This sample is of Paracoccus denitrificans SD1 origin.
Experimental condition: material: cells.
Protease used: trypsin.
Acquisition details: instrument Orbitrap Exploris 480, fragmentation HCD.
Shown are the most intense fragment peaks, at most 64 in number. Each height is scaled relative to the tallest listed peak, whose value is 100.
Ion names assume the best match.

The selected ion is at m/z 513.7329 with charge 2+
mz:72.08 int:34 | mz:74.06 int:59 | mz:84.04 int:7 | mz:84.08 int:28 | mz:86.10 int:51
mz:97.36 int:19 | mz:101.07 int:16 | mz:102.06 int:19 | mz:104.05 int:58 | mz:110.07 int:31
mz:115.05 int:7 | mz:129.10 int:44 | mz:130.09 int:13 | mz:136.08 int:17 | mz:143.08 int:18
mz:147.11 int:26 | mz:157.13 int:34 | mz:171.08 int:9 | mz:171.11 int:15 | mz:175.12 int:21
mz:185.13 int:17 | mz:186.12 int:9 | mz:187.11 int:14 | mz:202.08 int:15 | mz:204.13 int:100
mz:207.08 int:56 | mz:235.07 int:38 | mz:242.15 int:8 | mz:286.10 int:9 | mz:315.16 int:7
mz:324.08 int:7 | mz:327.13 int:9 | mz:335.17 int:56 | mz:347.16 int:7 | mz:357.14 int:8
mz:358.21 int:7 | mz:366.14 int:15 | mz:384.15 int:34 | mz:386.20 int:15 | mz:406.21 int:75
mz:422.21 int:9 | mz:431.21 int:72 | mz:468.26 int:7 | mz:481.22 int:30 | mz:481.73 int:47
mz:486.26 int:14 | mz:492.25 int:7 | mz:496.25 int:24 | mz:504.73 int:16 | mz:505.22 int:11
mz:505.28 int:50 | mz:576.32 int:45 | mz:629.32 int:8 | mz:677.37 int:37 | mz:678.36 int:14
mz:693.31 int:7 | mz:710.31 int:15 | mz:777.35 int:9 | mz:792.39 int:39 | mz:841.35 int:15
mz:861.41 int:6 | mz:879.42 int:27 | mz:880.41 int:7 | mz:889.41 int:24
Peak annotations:
mz,ion
147.11,y1
204.13,y2
335.17,y3
406.21,y4
505.28,y5
576.32,y6
677.37,y7
792.39,y8
879.42,y9
235.07,b2
129.10,y1-H2O
130.09,y1-NH3
186.12,y2-H2O
187.11,y2-NH3
861.41,y9-H2O
431.21,y9-H2O^2
171.08,b2-CH4SO
286.10,b3-CH4SO
207.08,a2
504.73,precursor-H2O^2
505.22,precursor-NH3^2
171.11,int. AV
242.15,int. AVA
72.08,imm V
74.06,imm T
84.08,imm K-NH3
104.05,imm M
Sequence: M[Oxidation]SDTAVAMGK
Estimated confidence: very strong, 99%
Elemental formula: C40H71N11O16S2; Calculated mass: 1025.4522 Da; Explained intensity: 61%; Bond coverage: 9 of 9; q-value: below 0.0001; Taxon: Paracoccus denitrificans